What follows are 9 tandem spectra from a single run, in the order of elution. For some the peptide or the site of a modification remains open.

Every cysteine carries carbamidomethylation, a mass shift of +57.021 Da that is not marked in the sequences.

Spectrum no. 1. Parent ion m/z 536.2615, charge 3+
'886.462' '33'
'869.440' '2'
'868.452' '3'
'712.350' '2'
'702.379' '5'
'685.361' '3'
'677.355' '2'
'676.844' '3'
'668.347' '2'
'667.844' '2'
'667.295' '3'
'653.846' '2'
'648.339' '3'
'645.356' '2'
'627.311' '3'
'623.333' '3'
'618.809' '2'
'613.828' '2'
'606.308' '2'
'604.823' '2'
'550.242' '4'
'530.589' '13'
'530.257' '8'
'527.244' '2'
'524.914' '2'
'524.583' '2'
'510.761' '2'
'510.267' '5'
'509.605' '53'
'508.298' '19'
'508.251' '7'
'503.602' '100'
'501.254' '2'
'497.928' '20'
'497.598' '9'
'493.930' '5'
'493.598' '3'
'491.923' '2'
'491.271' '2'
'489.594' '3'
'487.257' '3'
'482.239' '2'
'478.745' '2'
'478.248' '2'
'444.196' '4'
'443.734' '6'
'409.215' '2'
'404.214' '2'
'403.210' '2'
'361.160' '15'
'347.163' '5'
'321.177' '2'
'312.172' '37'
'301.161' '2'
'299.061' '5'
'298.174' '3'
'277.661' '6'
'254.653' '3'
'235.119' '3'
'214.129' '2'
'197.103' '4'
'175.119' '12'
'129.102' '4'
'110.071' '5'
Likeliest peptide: no peptide assigned

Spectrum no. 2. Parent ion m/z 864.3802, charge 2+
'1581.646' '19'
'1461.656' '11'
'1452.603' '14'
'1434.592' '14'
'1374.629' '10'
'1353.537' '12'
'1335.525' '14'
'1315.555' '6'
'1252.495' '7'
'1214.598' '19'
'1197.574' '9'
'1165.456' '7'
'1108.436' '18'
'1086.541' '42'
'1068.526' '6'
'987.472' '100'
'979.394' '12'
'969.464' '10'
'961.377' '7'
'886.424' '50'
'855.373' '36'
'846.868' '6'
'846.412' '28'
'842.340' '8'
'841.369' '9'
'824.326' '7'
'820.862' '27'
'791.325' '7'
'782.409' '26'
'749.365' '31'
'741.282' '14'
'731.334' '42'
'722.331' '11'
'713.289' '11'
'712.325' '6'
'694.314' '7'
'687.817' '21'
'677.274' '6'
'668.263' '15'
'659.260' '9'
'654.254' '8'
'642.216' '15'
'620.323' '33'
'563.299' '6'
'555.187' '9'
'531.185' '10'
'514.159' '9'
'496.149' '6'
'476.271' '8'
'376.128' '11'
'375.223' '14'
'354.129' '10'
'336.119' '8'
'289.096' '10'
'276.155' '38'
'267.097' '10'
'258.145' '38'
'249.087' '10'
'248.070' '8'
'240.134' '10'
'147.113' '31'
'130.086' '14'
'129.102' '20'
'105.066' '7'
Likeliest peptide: no reliable match

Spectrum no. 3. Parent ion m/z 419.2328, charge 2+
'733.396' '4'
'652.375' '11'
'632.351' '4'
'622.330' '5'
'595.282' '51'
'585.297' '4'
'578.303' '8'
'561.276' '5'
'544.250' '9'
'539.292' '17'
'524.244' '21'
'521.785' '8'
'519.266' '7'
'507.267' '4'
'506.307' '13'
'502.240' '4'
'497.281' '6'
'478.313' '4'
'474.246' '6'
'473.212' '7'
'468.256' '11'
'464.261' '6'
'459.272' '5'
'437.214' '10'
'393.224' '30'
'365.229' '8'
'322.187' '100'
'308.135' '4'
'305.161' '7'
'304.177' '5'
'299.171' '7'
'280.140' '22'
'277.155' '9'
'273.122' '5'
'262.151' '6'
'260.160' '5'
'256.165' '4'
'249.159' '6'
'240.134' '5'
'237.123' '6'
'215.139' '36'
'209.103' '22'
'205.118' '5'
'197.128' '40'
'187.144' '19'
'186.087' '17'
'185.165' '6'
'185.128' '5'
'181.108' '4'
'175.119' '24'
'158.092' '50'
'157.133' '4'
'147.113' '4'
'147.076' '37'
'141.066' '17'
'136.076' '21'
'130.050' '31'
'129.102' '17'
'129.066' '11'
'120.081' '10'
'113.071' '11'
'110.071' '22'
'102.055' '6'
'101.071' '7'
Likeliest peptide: NALAHALQ
Assignment confidence: very strong, 99%
Could also be: none found
Calculated mass: 836.4505 Da | Precursor mass error: +0.7 ppm | Backbone bonds with an ion: 6 of 7
Annotation:
'733.396' '4' unknown
'652.375' '11' y_6
'632.351' '4' unknown
'622.330' '5' unknown
'595.282' '51' unknown
'585.297' '4' unknown
'578.303' '8' b_6
'561.276' '5' b_6-NH3
'544.250' '9' unknown
'539.292' '17' y_5
'524.244' '21' unknown
'521.785' '8' unknown
'519.266' '7' unknown
'507.267' '4' b_5
'506.307' '13' unknown
'502.240' '4' unknown
'497.281' '6' unknown
'478.313' '4' unknown
'474.246' '6' unknown
'473.212' '7' unknown
'468.256' '11' y_4
'464.261' '6' unknown
'459.272' '5' unknown
'437.214' '10' unknown
'393.224' '30' int. ALAH
'365.229' '8' unknown
'322.187' '100' int. LAH
'308.135' '4' unknown
'305.161' '7' unknown
'304.177' '5' unknown
'299.171' '7' b_3
'280.140' '22' int. AHA
'277.155' '9' unknown
'273.122' '5' unknown
'262.151' '6' unknown
'260.160' '5' y_2
'256.165' '4' int. ALA
'249.159' '6' unknown
'240.134' '5' unknown
'237.123' '6' unknown
'215.139' '36' unknown
'209.103' '22' unknown
'205.118' '5' unknown
'197.128' '40' unknown
'187.144' '19' unknown
'186.087' '17' b_2
'185.165' '6' unknown
'185.128' '5' unknown
'181.108' '4' unknown
'175.119' '24' unknown
'158.092' '50' a_2
'157.133' '4' unknown
'147.113' '4' unknown
'147.076' '37' y_1
'141.066' '17' unknown
'136.076' '21' unknown
'130.050' '31' y_1-NH3
'129.102' '17' unknown
'129.066' '11' y_1-H2O
'120.081' '10' unknown
'113.071' '11' unknown
'110.071' '22' H immonium
'102.055' '6' unknown
'101.071' '7' Q immonium

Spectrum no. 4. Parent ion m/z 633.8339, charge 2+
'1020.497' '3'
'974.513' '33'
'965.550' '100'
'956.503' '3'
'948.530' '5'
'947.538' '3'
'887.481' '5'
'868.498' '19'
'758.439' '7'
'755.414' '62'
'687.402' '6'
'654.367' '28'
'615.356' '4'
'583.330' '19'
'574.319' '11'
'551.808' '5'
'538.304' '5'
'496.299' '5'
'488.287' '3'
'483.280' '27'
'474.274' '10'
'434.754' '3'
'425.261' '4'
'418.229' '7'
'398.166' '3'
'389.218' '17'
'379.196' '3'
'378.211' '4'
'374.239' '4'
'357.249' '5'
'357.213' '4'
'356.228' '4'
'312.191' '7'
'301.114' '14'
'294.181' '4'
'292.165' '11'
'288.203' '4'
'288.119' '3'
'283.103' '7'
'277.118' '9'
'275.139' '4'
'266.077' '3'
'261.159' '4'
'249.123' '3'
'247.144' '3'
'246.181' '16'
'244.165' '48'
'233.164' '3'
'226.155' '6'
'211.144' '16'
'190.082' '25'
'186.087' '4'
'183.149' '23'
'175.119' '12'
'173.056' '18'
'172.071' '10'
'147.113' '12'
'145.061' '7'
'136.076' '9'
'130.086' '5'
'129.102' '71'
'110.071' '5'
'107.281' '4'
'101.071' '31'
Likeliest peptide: DGQPLTASAHIR isolated at M+1
Assignment confidence: very strong, 99%
Could also be: none found
Calculated mass: 1264.6524 Da | Backbone bonds with an ion: 10 of 11
Annotation:
'1020.497' '3' unknown
'974.513' '33' unknown
'965.550' '100' y_9
'956.503' '3' unknown
'948.530' '5' y_9-NH3
'947.538' '3' y_9-H2O
'887.481' '5' unknown
'868.498' '19' y_8
'758.439' '7' unknown
'755.414' '62' y_7
'687.402' '6' unknown
'654.367' '28' y_6
'615.356' '4' unknown
'583.330' '19' y_5
'574.319' '11' unknown
'551.808' '5' unknown
'538.304' '5' y_10-H2O^2
'496.299' '5' y_4
'488.287' '3' unknown
'483.280' '27' y_9^2
'474.274' '10' y_9-H2O^2
'434.754' '3' y_8^2
'425.261' '4' y_3
'418.229' '7' unknown
'398.166' '3' b_4
'389.218' '17' unknown
'379.196' '3' unknown
'378.211' '4' y_7^2
'374.239' '4' unknown
'357.249' '5' unknown
'357.213' '4' unknown
'356.228' '4' unknown
'312.191' '7' int. PLT
'301.114' '14' b_3
'294.181' '4' int. PLT-H2O
'292.165' '11' unknown
'288.203' '4' y_2
'288.119' '3' unknown
'283.103' '7' b_3-H2O
'277.118' '9' unknown
'275.139' '4' unknown
'266.077' '3' unknown
'261.159' '4' unknown
'249.123' '3' unknown
'247.144' '3' unknown
'246.181' '16' unknown
'244.165' '48' unknown
'233.164' '3' unknown
'226.155' '6' unknown
'211.144' '16' int. PL
'190.082' '25' unknown
'186.087' '4' int. GQ
'183.149' '23' int. PL-CO
'175.119' '12' y_1
'173.056' '18' b_2
'172.071' '10' unknown
'147.113' '12' unknown
'145.061' '7' a_2
'136.076' '9' unknown
'130.086' '5' unknown
'129.102' '71' unknown
'110.071' '5' H immonium
'107.281' '4' unknown
'101.071' '31' Q immonium

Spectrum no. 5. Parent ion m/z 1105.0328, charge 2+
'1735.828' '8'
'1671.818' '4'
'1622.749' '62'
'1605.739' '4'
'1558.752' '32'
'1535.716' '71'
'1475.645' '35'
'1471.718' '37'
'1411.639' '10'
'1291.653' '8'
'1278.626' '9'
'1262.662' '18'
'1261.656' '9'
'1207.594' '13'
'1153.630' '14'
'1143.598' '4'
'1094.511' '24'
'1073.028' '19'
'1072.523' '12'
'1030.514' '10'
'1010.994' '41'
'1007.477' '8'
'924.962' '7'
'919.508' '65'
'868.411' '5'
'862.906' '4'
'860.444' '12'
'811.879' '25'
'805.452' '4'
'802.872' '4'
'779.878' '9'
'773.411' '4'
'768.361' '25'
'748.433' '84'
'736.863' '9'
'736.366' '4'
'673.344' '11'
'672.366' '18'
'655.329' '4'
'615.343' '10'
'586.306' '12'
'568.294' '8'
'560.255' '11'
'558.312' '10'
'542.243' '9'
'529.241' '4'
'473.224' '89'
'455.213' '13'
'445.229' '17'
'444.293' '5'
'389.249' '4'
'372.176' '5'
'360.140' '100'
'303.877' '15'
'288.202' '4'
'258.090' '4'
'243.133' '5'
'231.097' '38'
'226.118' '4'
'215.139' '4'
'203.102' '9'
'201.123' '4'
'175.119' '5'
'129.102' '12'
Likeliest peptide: TEELISPCALSM[+15.9949]STGPENKK isolated at M+1
Assignment confidence: very strong, 99%
Could also be: none found
Calculated mass: 2207.0450 Da | Backbone bonds with an ion: 14 of 19
Annotation:
'1735.828' '8' y_16
'1671.818' '4' unknown
'1622.749' '62' y_15
'1605.739' '4' unknown
'1558.752' '32' y_15-CH4SO
'1535.716' '71' y_14
'1475.645' '35' unknown
'1471.718' '37' y_14-CH4SO
'1411.639' '10' unknown
'1291.653' '8' unknown
'1278.626' '9' y_12
'1262.662' '18' unknown
'1261.656' '9' unknown
'1207.594' '13' y_11
'1153.630' '14' unknown
'1143.598' '4' y_11-CH4SO
'1094.511' '24' y_10
'1073.028' '19' precursor-CH4SO^2 13C
'1072.523' '12' precursor-CH4SO^2
'1030.514' '10' y_10-CH4SO
'1010.994' '41' unknown
'1007.477' '8' y_9
'924.962' '7' y_17^2
'919.508' '65' unknown
'868.411' '5' y_16^2
'862.906' '4' unknown
'860.444' '12' y_8
'811.879' '25' y_15^2
'805.452' '4' unknown
'802.872' '4' y_15-H2O^2
'779.878' '9' y_15-CH4SO^2
'773.411' '4' y_7
'768.361' '25' y_14^2
'748.433' '84' unknown
'736.863' '9' y_14-CH4SO^2 13C
'736.366' '4' y_14-CH4SO^2
'673.344' '11' b_6
'672.366' '18' y_6
'655.329' '4' b_6-H2O
'615.343' '10' y_5
'586.306' '12' b_5
'568.294' '8' b_5-H2O
'560.255' '11' unknown
'558.312' '10' a_5
'542.243' '9' unknown
'529.241' '4' int. PCALS
'473.224' '89' b_4
'455.213' '13' b_4-H2O
'445.229' '17' a_4
'444.293' '5' unknown
'389.249' '4' y_3
'372.176' '5' int. EEL
'360.140' '100' b_3
'303.877' '15' unknown
'288.202' '4' unknown
'258.090' '4' int. PC
'243.133' '5' int. EL
'231.097' '38' b_2
'226.118' '4' unknown
'215.139' '4' int. EL-CO
'203.102' '9' a_2
'201.123' '4' int. IS
'175.119' '5' unknown
'129.102' '12' y_1-H2O

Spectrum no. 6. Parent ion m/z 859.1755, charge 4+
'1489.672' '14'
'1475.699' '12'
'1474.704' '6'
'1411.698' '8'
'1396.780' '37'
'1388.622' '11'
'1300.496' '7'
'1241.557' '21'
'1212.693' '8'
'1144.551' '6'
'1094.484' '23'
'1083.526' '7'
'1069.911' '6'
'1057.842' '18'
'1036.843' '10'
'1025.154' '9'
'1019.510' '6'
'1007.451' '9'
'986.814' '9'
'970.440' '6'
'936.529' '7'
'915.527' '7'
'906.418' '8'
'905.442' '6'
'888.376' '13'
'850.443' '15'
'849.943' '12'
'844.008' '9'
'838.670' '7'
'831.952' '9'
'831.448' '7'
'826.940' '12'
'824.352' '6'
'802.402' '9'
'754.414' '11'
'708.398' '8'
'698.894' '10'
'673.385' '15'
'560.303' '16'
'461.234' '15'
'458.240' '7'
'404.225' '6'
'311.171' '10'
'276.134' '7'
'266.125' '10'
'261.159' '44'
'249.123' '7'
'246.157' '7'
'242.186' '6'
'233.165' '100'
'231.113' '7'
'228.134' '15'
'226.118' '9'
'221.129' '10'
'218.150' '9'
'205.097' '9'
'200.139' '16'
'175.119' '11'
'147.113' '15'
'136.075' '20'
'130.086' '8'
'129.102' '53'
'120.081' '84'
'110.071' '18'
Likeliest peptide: FIVDGWHEM[+15.9949]DAENPLHQPSPSLNKLVAENK isolated at M+2
Assignment confidence: weak, 60%
Could also be: FIVDGW[+15.9949]HEMDAENPLHQPSPSLNKLVAENK isolated at M+2 (very weak, 25%)
Localization is not certain.
Annotation (best match):
'1489.672' '14' unknown
'1475.699' '12' unknown
'1474.704' '6' unknown
'1411.698' '8' unknown
'1396.780' '37' y_13
'1388.622' '11' unknown
'1300.496' '7' unknown
'1241.557' '21' unknown
'1212.693' '8' y_11
'1144.551' '6' precursor^3
'1094.484' '23' unknown
'1083.526' '7' unknown
'1069.911' '6' unknown
'1057.842' '18' b_28^3
'1036.843' '10' unknown
'1025.154' '9' unknown
'1019.510' '6' unknown
'1007.451' '9' unknown
'986.814' '9' unknown
'970.440' '6' unknown
'936.529' '7' unknown
'915.527' '7' y_8
'906.418' '8' unknown
'905.442' '6' y_24^3
'888.376' '13' unknown
'850.443' '15' unknown
'849.943' '12' unknown
'844.008' '9' unknown
'838.670' '7' unknown
'831.952' '9' y_15^2 13C
'831.448' '7' y_15^2
'826.940' '12' unknown
'824.352' '6' unknown
'802.402' '9' unknown
'754.414' '11' y_14-NH3^2
'708.398' '8' unknown
'698.894' '10' y_13^2
'673.385' '15' y_6
'560.303' '16' y_5
'461.234' '15' y_4
'458.240' '7' unknown
'404.225' '6' unknown
'311.171' '10' unknown
'276.134' '7' unknown
'266.125' '10' int. HQ
'261.159' '44' b_2
'249.123' '7' unknown
'246.157' '7' unknown
'242.186' '6' int. KL
'233.165' '100' a_2
'231.113' '7' unknown
'228.134' '15' int. LN
'226.118' '9' int. QP
'221.129' '10' unknown
'218.150' '9' unknown
'205.097' '9' unknown
'200.139' '16' int. LN-CO
'175.119' '11' unknown
'147.113' '15' y_1
'136.075' '20' unknown
'130.086' '8' y_1-NH3
'129.102' '53' y_1-H2O
'120.081' '84' F immonium
'110.071' '18' H immonium

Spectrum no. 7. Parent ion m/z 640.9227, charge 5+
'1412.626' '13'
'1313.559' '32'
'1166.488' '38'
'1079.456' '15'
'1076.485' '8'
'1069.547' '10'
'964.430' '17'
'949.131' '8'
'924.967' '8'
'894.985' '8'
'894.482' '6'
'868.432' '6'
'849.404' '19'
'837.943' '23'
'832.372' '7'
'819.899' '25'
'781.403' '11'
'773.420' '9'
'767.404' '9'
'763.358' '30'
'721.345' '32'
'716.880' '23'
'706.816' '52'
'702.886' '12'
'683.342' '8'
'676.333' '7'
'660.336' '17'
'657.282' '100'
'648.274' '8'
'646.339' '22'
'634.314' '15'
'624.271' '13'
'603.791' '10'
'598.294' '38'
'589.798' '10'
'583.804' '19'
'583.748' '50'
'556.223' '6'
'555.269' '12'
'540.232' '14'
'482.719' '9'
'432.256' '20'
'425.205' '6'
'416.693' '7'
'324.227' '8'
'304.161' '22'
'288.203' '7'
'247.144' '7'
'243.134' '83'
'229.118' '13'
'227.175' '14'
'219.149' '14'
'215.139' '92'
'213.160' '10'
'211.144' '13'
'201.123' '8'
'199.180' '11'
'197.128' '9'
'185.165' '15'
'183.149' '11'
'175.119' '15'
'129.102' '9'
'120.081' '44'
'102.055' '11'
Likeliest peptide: LEIDTSAQNKHNPLLIVFSDDQSSDKER isolated at M+1
Assignment confidence: very strong, 99%
Could also be: none found
Calculated mass: 3198.5793 Da | Backbone bonds with an ion: 15 of 27
Annotation:
'1412.626' '13' y_12
'1313.559' '32' y_11
'1166.488' '38' y_10
'1079.456' '15' y_9
'1076.485' '8' unknown
'1069.547' '10' unknown
'964.430' '17' y_8
'949.131' '8' unknown
'924.967' '8' y_16^2
'894.985' '8' b_16^2 13C
'894.482' '6' b_16^2
'868.432' '6' unknown
'849.404' '19' y_7
'837.943' '23' b_15^2
'832.372' '7' y_7-NH3
'819.899' '25' y_14^2
'781.403' '11' b_14^2
'773.420' '9' unknown
'767.404' '9' unknown
'763.358' '30' y_13^2
'721.345' '32' y_6
'716.880' '23' unknown
'706.816' '52' y_12^2
'702.886' '12' unknown
'683.342' '8' unknown
'676.333' '7' b_12^2
'660.336' '17' unknown
'657.282' '100' y_11^2
'648.274' '8' y_11-H2O^2
'646.339' '22' unknown
'634.314' '15' y_5
'624.271' '13' unknown
'603.791' '10' unknown
'598.294' '38' unknown
'589.798' '10' unknown
'583.804' '19' unknown
'583.748' '50' y_10^2
'556.223' '6' unknown
'555.269' '12' unknown
'540.232' '14' y_9^2
'482.719' '9' y_8^2
'432.256' '20' y_3
'425.205' '6' y_7^2
'416.693' '7' y_7-NH3^2
'324.227' '8' int. PLL
'304.161' '22' y_2
'288.203' '7' unknown
'247.144' '7' int. VF
'243.134' '83' b_2
'229.118' '13' int. ID
'227.175' '14' int. LL
'219.149' '14' int. VF-CO
'215.139' '92' a_2
'213.160' '10' int. IV
'211.144' '13' int. PL
'201.123' '8' int. ID-CO
'199.180' '11' int. LL-CO
'197.128' '9' unknown
'185.165' '15' int. IV-CO
'183.149' '11' int. PL-CO
'175.119' '15' y_1
'129.102' '9' unknown
'120.081' '44' F immonium
'102.055' '11' E immonium

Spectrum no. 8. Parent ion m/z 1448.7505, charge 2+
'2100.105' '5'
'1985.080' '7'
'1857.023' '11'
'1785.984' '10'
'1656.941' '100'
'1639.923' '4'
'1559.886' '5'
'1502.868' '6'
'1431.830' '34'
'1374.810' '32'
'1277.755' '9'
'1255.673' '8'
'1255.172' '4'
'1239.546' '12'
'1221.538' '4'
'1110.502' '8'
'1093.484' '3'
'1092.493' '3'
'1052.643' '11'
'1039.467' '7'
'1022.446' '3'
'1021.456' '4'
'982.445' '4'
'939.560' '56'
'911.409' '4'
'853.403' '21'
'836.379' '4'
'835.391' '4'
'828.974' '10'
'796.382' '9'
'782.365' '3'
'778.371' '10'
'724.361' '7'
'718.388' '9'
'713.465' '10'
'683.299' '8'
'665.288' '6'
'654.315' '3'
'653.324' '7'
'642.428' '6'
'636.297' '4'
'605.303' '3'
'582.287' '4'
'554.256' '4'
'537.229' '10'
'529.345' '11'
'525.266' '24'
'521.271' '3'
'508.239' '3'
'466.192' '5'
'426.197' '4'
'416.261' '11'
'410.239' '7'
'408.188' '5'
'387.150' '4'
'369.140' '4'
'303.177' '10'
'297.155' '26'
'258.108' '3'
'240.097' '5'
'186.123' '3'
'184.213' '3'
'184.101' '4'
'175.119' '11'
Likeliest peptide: EQEPAQLN[+0.9840]GAAEPGAGPPQLPEALLLQR isolated at M+1
Assignment confidence: strong, 90%
Could also be: none found
Calculated mass: 2894.4774 Da | Backbone bonds with an ion: 21 of 27
Annotation:
'2100.105' '5' y_21
'1985.080' '7' y_20
'1857.023' '11' y_18
'1785.984' '10' y_17
'1656.941' '100' y_16
'1639.923' '4' y_16-NH3
'1559.886' '5' y_15
'1502.868' '6' y_14
'1431.830' '34' y_13
'1374.810' '32' y_12
'1277.755' '9' y_11
'1255.673' '8' y_25^2 13C
'1255.172' '4' y_25^2
'1239.546' '12' b_12
'1221.538' '4' b_12-H2O
'1110.502' '8' b_11
'1093.484' '3' b_11-NH3
'1092.493' '3' b_11-H2O
'1052.643' '11' y_9
'1039.467' '7' b_10
'1022.446' '3' b_10-NH3
'1021.456' '4' b_10-H2O
'982.445' '4' unknown
'939.560' '56' y_8
'911.409' '4' b_8
'853.403' '21' unknown
'836.379' '4' unknown
'835.391' '4' unknown
'828.974' '10' y_16^2
'796.382' '9' b_7
'782.365' '3' unknown
'778.371' '10' b_7-H2O
'724.361' '7' unknown
'718.388' '9' unknown
'713.465' '10' y_6
'683.299' '8' b_6
'665.288' '6' b_6-H2O
'654.315' '3' unknown
'653.324' '7' unknown
'642.428' '6' y_5
'636.297' '4' unknown
'605.303' '3' unknown
'582.287' '4' int. PAQLN[+0.9840]G
'554.256' '4' unknown
'537.229' '10' b_5-H2O
'529.345' '11' y_4
'525.266' '24' int. PAQLN[+0.9840]
'521.271' '3' unknown
'508.239' '3' unknown
'466.192' '5' b_4-H2O
'426.197' '4' int. QEPA
'416.261' '11' y_3
'410.239' '7' int. PAQL
'408.188' '5' unknown
'387.150' '4' b_3
'369.140' '4' b_3-H2O
'303.177' '10' y_2
'297.155' '26' int. PAQ
'258.108' '3' b_2
'240.097' '5' b_2-H2O
'186.123' '3' unknown
'184.213' '3' unknown
'184.101' '4' unknown
'175.119' '11' y_1

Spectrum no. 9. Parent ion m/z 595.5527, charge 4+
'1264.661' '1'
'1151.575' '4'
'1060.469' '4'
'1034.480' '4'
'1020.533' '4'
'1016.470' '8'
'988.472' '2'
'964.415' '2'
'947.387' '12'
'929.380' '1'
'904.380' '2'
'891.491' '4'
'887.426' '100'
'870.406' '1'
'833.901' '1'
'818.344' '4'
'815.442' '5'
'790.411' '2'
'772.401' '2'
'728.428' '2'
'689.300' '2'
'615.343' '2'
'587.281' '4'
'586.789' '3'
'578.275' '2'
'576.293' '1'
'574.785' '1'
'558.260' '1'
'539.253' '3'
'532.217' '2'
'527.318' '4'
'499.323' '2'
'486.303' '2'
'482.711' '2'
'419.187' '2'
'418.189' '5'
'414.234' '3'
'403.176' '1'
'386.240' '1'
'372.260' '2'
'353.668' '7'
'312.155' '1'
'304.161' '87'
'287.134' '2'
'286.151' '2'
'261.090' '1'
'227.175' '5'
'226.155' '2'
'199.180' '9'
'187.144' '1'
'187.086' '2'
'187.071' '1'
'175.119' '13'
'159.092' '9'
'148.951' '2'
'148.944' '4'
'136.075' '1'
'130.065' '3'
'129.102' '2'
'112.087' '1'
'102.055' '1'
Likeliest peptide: N[+0.9840]KGIIWGEDTLMEYLENPKK
Assignment confidence: strong, 85%
Could also be: none found
Calculated mass: 2378.1828 Da | Precursor mass error: -0.5 ppm | Backbone bonds with an ion: 11 of 19
Annotation:
'1264.661' '1' y_10
'1151.575' '4' y_9
'1060.469' '4' unknown
'1034.480' '4' unknown
'1020.533' '4' y_8
'1016.470' '8' unknown
'988.472' '2' unknown
'964.415' '2' unknown
'947.387' '12' unknown
'929.380' '1' unknown
'904.380' '2' unknown
'891.491' '4' y_7
'887.426' '100' unknown
'870.406' '1' unknown
'833.901' '1' y_14^2
'818.344' '4' unknown
'815.442' '5' unknown
'790.411' '2' unknown
'772.401' '2' unknown
'728.428' '2' y_6
'689.300' '2' unknown
'615.343' '2' y_5
'587.281' '4' unknown
'586.789' '3' unknown
'578.275' '2' unknown
'576.293' '1' y_9^2
'574.785' '1' unknown
'558.260' '1' unknown
'539.253' '3' unknown
'532.217' '2' unknown
'527.318' '4' b_5
'499.323' '2' a_5
'486.303' '2' y_4
'482.711' '2' unknown
'419.187' '2' unknown
'418.189' '5' unknown
'414.234' '3' b_4
'403.176' '1' unknown
'386.240' '1' a_4
'372.260' '2' y_3
'353.668' '7' unknown
'312.155' '1' unknown
'304.161' '87' unknown
'287.134' '2' unknown
'286.151' '2' unknown
'261.090' '1' unknown
'227.175' '5' unknown
'226.155' '2' unknown
'199.180' '9' unknown
'187.144' '1' unknown
'187.086' '2' unknown
'187.071' '1' unknown
'175.119' '13' unknown
'159.092' '9' W immonium
'148.951' '2' unknown
'148.944' '4' unknown
'136.075' '1' Y immonium
'130.065' '3' unknown
'129.102' '2' y_1-H2O
'112.087' '1' unknown
'102.055' '1' E immonium

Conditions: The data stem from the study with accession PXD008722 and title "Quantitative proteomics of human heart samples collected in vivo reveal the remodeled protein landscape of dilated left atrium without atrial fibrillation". Organism of origin: Homo sapiens. Sample conditions: material: right atrium biopsy; clinical group: mitral valve regurgitation; fraction: 12. Proteins were digested with trypsin. Instrument and fragmentation method: Q Exactive, HCD.